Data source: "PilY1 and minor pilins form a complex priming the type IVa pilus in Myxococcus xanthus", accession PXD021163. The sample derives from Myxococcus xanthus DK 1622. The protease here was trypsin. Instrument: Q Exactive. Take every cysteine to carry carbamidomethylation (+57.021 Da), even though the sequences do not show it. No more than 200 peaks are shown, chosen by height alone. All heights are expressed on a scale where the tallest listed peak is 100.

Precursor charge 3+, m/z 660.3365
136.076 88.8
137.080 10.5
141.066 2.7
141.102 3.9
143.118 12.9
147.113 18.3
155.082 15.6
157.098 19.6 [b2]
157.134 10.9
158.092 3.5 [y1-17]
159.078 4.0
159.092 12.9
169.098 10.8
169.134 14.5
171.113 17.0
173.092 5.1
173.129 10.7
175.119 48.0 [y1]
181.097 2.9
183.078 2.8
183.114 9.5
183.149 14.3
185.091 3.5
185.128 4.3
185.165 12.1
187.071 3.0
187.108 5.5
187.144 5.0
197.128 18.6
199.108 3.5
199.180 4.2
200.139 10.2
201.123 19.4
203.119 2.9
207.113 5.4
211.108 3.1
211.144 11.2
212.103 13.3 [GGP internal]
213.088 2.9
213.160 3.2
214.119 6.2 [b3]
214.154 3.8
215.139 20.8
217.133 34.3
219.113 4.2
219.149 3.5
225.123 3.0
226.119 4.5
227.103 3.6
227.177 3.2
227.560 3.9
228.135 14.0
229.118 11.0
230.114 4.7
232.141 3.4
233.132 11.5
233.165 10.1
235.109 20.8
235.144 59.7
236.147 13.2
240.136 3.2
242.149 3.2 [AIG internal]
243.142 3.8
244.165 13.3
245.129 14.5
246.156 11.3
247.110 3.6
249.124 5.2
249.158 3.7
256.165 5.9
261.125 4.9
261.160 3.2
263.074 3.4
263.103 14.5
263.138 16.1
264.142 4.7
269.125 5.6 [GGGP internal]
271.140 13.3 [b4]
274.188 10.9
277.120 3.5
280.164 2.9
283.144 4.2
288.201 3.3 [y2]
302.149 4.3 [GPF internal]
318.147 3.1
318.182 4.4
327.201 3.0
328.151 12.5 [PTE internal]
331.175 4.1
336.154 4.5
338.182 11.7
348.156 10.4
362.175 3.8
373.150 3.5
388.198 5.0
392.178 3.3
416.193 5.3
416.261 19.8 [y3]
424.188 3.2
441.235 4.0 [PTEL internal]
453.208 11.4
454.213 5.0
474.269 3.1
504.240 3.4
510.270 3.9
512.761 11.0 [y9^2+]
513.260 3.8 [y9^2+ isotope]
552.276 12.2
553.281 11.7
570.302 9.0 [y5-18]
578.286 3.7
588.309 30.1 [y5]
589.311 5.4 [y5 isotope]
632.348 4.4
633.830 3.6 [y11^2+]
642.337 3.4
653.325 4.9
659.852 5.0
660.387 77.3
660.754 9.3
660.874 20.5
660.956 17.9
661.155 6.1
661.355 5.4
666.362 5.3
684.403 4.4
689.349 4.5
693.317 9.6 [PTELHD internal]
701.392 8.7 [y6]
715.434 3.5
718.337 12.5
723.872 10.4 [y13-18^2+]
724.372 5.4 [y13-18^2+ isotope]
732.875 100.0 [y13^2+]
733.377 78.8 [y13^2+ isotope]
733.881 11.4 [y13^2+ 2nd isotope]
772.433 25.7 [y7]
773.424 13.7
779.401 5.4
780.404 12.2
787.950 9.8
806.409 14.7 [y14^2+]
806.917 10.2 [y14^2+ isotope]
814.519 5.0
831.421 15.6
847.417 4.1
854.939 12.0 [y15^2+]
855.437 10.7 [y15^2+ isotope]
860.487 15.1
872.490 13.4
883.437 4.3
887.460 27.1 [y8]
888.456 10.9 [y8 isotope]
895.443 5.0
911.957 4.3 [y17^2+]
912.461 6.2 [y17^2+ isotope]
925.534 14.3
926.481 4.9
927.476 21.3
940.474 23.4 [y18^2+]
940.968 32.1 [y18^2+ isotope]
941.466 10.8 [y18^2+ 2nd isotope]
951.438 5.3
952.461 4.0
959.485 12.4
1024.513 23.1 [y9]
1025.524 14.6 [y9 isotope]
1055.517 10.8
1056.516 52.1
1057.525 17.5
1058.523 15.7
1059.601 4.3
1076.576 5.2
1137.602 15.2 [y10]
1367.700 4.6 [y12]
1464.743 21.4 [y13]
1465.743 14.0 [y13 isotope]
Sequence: VGGGPFPTELHDAIGDQLR (confidence 0.99)
Molecular formula: C87H135N25O28
Matched intensity: 35%
Cleavages seen: 17 of 18
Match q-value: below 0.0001
Organism: Myxococcus xanthus
Precursor neutral mass: 1977.988 Da
Residues the ladder does not order: G15-D16